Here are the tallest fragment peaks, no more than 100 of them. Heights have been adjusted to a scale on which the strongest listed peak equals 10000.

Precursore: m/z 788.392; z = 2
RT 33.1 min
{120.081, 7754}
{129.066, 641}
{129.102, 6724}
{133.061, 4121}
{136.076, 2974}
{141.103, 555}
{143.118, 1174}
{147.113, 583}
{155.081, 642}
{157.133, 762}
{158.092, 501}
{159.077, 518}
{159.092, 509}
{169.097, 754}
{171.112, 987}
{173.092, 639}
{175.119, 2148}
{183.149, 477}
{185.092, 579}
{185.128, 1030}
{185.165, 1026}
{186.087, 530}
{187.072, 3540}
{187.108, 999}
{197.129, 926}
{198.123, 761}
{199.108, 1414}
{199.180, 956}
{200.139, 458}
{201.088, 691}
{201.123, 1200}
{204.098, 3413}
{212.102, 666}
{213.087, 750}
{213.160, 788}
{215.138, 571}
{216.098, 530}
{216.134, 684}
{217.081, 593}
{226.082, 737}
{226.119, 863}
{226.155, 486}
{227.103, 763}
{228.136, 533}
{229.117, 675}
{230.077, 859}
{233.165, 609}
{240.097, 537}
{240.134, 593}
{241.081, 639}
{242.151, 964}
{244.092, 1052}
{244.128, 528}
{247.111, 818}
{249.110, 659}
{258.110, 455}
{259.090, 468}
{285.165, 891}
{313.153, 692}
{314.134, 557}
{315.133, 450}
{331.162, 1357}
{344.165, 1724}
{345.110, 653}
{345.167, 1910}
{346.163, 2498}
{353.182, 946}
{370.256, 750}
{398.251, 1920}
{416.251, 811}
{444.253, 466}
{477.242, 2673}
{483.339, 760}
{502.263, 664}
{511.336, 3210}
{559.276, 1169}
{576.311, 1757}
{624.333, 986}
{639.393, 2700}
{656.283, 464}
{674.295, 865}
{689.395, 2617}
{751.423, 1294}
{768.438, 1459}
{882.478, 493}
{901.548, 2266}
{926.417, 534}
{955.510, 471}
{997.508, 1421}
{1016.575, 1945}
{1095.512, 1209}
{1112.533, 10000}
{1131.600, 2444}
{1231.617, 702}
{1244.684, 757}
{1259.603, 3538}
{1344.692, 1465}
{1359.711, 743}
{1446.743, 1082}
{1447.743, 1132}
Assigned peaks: y1 +N 133.06, y2 +A 204.10, b2 +RQ 285.17, b3 +I 398.25, b4 +L 511.34, b5 +Q 639.39, b6 +E 768.44, b7 +N 882.48, b8 +D 997.51, b9 +D 1112.53, b10 +F 1259.60, y2-H2O 186.09, y2-NH3 187.07, b9-NH3 1095.51, a3 370.26, a4 483.34, Imm-F 120.08
Best candidate: RQILQENDDFIAN
Conf.: 99%
Also possible: none
Bond coverage: 11 of 12
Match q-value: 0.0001
Protein match: Triosephosphate isomerase (AA0117_g3524, A0A177D4S7)
Observed mass: 1574.769 Da
Specificity: one end was not made by the enzyme
Residues the ladder does not order: R1-Q2

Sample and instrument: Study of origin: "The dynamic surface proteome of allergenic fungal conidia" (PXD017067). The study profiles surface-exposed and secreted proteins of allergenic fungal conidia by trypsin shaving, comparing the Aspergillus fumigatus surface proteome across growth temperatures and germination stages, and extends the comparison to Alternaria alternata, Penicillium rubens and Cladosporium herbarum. Experimental condition: organism: Alternaria alternata; material: resting conidia. Cleaved with trypsin. The instrument was Q Exactive.